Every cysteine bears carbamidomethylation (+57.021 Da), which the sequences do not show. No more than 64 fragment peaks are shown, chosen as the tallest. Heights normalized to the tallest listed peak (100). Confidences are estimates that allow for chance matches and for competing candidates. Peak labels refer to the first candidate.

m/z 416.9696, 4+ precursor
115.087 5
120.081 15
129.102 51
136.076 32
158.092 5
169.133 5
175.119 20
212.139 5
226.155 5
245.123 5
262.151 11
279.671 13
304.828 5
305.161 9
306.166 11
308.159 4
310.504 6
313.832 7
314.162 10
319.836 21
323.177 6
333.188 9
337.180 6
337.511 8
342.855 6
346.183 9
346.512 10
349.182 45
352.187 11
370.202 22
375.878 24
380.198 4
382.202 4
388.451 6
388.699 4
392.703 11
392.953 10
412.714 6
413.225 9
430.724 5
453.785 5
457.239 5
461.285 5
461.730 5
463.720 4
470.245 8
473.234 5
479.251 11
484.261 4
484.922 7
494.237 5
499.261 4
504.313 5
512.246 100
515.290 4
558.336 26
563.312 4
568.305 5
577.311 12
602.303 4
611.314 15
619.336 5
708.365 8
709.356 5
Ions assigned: y1 +R (175.119); y2 +S (262.151); y3 +S (349.182); y4 +Y (512.246); y5 +V (611.314); y6 +P (708.365); b6(2+) (380.198); b7(2+) +T (430.724); b8(2+) +P (479.251); b8(3+) (319.836); b9(3+) +P (352.187); b10(2+) +V (577.311); y1-NH3 (158.092); y2-NH3 (245.123); y4-H2O (494.237); y11-NH3(2+) (602.303); b8-H2O(2+) (470.245); b10-H2O(2+) (568.305); precursor-NH3(4+) (412.714); internal-PPVY (457.239); imm(Y) (136.076)
Candidate: KCRGEKTPPVYSSR
P(correct): 99%
Molecular formula: C70H117N23O22S
Calculated mass: 1663.8464 Da
Mass error: +1.7 ppm
Organism: Mus musculus
Neutral mass: 1663.849 Da

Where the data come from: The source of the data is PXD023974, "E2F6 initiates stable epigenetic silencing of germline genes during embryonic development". Species of origin: Mus musculus. Experimental condition: strain: E14TG2a embryonic stem cells; material: nuclear extract; genotype: 3xHA-E2F6 expressing; treatment: anti-HA immunoprecipitation. MS used: Q Exactive Plus.